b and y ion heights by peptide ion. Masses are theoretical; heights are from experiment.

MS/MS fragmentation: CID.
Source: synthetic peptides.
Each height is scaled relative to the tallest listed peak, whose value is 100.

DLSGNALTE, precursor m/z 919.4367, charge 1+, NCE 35
433.229 = 2 y4
487.215 = 7 b5
547.272 = 2 y5
558.252 = 31 b6
604.294 = 8 y6
671.336 = 100 b7
691.326 = 29 y7
772.384 = 78 b8
804.410 = 2 y8

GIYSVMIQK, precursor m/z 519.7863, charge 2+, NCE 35
147.113 = 2 y1
171.113 = 10 b2
275.171 = 10 y2
334.176 = 15 b3
388.255 = 19 y3
421.208 = 13 b4
434.733 = 100 y7 2+
491.276 = 14 y8 2+
618.364 = 19 y5
651.317 = 12 b6
705.396 = 46 y6
764.401 = 13 b7
868.460 = 66 y7
892.460 = 16 b8

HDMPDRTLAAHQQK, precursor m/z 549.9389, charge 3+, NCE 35
253.093 = 27 b2
275.171 = 4 y2
376.661 = 6 b6 2+
384.134 = 8 b3
398.227 = 1 y7 2+
403.230 = 3 y3
427.185 = 3 b7 2+
483.727 = 7 b8 2+
519.245 = 12 b9 2+
526.802 = 22 y9 2+
540.289 = 21 y4
554.764 = 4 b10 2+
584.315 = 3 y10 2+
596.213 = 11 b5
611.326 = 6 y5
623.293 = 27 b11 2+
632.841 = 47 y11 2+
682.363 = 10 y6
687.323 = 33 b12 2+
698.362 = 100 y12 2+
751.352 = 28 b13 2+
752.314 = 9 b6
755.875 = 86 y13 2+
795.447 = 2 y7
896.495 = 3 y8
966.446 = 2 b8
1037.483 = 2 b9
1108.520 = 10 b10

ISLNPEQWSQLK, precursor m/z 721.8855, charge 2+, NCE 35
260.197 = 2 y2
388.255 = 3 y3
428.250 = 20 b4
475.287 = 15 y4
508.264 = 23 y8 2+
565.285 = 16 y9 2+
621.828 = 16 y10 2+
654.346 = 3 b6
661.367 = 13 y5
665.344 = 7 y11 2+
782.404 = 4 b7
789.425 = 6 y6
918.468 = 4 y7
968.484 = 3 b8
1015.521 = 100 y8
1129.564 = 20 y9
1183.574 = 3 b10
1242.648 = 4 y10
1296.658 = 3 b11
1329.680 = 1 y11

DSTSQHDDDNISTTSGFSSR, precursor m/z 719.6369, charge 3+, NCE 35
349.183 = 14 y3
465.220 = 9 y9 2+
496.251 = 23 y4
553.273 = 82 y5
558.197 = 23 b10 2+
614.739 = 100 b11 2+
640.305 = 68 y6
658.255 = 32 b12 2+
741.353 = 82 y7
751.324 = 9 y14 2+
759.303 = 23 b14 2+
802.819 = 41 b15 2+
831.330 = 18 b16 2+
842.400 = 41 y8
904.864 = 27 b17 2+
929.432 = 100 y9
948.380 = 23 b18 2+
1115.387 = 18 b10
1228.471 = 18 b11

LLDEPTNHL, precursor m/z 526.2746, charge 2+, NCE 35
227.175 = 28 b2
242.629 = 5 y4 2+
269.161 = 1 y2
291.156 = 2 y5 2+
342.202 = 13 b3
383.204 = 2 y3
413.190 = 4 y7 2+
460.727 = 49 b8 2+
469.733 = 34 y8 2+
471.245 = 29 b4
484.251 = 3 y4
581.304 = 52 y5
669.345 = 2 b6
710.347 = 12 y6
825.374 = 100 y7
920.447 = 4 b8
938.458 = 4 y8